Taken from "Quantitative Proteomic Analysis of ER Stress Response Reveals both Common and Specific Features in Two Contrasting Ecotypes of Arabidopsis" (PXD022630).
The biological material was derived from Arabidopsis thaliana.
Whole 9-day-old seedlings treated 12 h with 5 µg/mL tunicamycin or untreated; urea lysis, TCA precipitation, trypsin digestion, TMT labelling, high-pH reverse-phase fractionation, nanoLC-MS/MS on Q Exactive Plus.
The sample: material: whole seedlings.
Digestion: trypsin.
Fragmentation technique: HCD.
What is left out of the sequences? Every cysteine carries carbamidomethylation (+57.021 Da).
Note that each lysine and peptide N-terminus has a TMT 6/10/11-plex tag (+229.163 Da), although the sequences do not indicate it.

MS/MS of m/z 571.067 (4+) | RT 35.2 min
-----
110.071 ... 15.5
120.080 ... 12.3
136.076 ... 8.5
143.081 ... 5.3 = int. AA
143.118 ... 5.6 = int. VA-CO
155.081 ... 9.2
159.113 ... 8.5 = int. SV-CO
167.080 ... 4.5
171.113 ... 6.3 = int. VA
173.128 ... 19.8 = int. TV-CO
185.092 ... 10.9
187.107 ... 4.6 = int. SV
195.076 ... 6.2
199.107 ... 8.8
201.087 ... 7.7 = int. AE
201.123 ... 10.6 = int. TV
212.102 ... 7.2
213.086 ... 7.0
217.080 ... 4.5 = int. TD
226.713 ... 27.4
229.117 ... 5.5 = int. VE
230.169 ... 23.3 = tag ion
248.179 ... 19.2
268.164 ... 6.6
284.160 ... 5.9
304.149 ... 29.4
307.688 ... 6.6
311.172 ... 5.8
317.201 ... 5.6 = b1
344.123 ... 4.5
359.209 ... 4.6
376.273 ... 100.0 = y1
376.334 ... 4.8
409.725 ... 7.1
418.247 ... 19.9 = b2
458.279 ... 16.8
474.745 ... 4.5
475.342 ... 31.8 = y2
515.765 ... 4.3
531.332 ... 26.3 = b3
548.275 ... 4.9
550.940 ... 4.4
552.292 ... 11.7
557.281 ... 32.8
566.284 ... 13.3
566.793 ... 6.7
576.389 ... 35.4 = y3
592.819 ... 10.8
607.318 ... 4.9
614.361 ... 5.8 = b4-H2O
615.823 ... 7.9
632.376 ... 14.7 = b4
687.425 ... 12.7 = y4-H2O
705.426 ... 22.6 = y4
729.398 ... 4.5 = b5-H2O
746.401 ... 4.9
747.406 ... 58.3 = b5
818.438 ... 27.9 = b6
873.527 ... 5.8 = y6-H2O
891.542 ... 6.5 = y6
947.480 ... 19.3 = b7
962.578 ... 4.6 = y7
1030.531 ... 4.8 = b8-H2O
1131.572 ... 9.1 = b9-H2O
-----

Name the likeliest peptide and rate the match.
STLTDAETTVAASVETVK
ID confidence: confident